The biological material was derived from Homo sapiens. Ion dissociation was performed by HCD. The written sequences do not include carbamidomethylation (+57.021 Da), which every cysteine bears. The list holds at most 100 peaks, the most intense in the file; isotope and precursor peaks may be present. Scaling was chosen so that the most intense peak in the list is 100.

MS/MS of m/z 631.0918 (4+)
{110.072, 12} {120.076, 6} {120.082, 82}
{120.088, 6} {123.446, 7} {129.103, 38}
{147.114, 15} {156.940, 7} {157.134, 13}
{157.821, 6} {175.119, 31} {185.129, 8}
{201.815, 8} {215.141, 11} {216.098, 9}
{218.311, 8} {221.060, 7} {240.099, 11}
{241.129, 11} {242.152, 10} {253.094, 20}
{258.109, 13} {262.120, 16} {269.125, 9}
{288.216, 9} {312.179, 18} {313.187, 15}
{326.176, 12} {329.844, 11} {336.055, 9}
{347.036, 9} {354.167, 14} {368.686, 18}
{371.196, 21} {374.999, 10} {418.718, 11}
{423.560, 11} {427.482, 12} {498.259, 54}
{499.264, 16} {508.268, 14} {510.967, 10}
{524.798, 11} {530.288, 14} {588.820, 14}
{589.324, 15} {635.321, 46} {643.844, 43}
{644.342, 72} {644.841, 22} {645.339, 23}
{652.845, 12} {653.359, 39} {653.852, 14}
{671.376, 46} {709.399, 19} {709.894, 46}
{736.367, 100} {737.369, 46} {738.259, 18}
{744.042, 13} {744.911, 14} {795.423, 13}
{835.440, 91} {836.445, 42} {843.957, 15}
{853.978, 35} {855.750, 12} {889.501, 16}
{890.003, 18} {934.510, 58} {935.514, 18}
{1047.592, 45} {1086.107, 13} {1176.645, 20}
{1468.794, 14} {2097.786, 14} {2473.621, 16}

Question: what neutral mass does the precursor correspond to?
By the relation M = (m/z − 1.00728) × 4, M is 2520.338 Da.

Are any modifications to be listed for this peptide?
The answer is no.

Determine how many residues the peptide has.
Residue count: 21.

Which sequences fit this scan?
KQALTEFNTAIQEIVVTHWHR
Confidence in the match: 99%

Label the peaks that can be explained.
y(1) 175.119, y(2) 312.179, y(3) 498.259, y(4) 635.321, y(5) 736.367, y(5)^2 368.686, y(6) 835.440, y(7) 934.510, y(8) 1047.592, y(9) 1176.645, y(9)^2 588.820, y(10)^2 652.845, y(11)^2 709.399, y(12)^2 744.911, y(13)^2 795.423, b(6) 671.376, b(15)^2 843.957, y(10)-H2O^2 643.844, y(10)-NH3^2 644.342, b(6)-H2O 653.359, b(9)-H2O^2 508.268, internal-AL-CO 157.134, internal-AL 185.129, internal-LT 215.141, internal-NT 216.098, internal-QE-H2O 240.099, internal-IQ 242.152, internal-QE 258.109, internal-FN 262.120, internal-QAL 313.187, internal-IQE 371.196, immonium H 110.072, immonium F 120.082, y(3) M+1 499.264, y(9)^2 M+1 589.324, y(10)-NH3^2 M+1 644.841, y(10)-NH3^2 M+2 645.339, y(5) M+1 737.369, y(6) M+1 836.445, y(7) M+1 935.514

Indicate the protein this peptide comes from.
Endoribonuclease LACTB2 (LACTB2, Q53H82), residues 60 to 80.